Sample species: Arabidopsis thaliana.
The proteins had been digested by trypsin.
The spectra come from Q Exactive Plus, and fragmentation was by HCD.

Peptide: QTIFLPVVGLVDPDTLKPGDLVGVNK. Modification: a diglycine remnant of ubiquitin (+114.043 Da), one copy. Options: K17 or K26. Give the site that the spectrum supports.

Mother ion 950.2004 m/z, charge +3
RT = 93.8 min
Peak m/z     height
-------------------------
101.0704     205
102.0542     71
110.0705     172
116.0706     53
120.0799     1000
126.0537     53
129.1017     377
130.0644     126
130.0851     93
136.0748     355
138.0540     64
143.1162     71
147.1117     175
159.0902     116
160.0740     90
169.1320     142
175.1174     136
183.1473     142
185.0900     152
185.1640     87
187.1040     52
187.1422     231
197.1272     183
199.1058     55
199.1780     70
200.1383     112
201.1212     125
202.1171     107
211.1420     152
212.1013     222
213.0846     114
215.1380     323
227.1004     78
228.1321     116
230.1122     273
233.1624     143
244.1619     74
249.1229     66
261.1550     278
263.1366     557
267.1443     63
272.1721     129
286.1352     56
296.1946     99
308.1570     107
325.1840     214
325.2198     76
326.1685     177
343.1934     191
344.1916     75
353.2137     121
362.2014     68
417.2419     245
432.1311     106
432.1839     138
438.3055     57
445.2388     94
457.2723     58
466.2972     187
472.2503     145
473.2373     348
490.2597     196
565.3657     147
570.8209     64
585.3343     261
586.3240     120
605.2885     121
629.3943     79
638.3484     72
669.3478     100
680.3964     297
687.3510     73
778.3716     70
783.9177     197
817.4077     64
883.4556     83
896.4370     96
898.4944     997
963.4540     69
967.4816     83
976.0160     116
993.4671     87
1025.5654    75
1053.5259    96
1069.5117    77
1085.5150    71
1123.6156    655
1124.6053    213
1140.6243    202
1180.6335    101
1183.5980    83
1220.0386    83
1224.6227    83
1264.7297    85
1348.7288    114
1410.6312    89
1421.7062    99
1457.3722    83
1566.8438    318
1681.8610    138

The site is K17, and the peptide is written QTIFLPVVGLVDPDTLK(gg)PGDLVGVNK. Localization to K17 is in line with y(1) at 147.1117, y(4) at 417.2419 and y(9) at 898.4944; localization to K26 is not.

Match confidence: 0.99
Fragment matches: 101.0704 [a(1)]; 120.0799 [immonium F]; 129.1017 [y(1)-H2O]; 130.0851 [y(1)-NH3]; 147.1117 [y(1)]; 169.1320 [PV-CO internal]; 183.1473 [LP-CO internal]; 187.1422 [TI-CO internal]; 197.1272 [PV internal]; 202.1171 [a(2)]; 211.1420 [LP internal]; 212.1013 [b(2)-H2O]; 213.0846 [b(2)-NH3]; 215.1380 [TI internal]; 230.1122 [b(2)]; 261.1550 [y(2)]; 286.1352 [GDL internal]; 296.1946 [PVV internal]; 325.1840 [b(3)-H2O]; 326.1685 [b(3)-NH3]; 343.1934 [b(3)]; 353.2137 [PVVG internal]; 417.2419 [y(4)]; 457.2723 [TLK(gg) internal]; 466.2972 [PVVGL internal]; 472.2503 [b(4)-H2O]; 473.2373 [b(4)-NH3]; 490.2597 [b(4)]; 565.3657 [PVVGLV internal]; 570.8209 [y(10)++]; 585.3343 [b(5)-H2O]; 586.3240 [b(5)-NH3]; 629.3943 [y(6)]; 669.3478 [PDTLK(gg) internal]; 783.9177 [y(14)++]; 898.4944 [y(9)]; 976.0160 [y(18)++]; 1025.5654 [y(19)++]; 1123.6156 [y(21)++]; 1140.6243 [y(10)]; 1264.7297 [b(12)-H2O]; 1566.8438 [y(14)]; 1681.8610 [y(15)]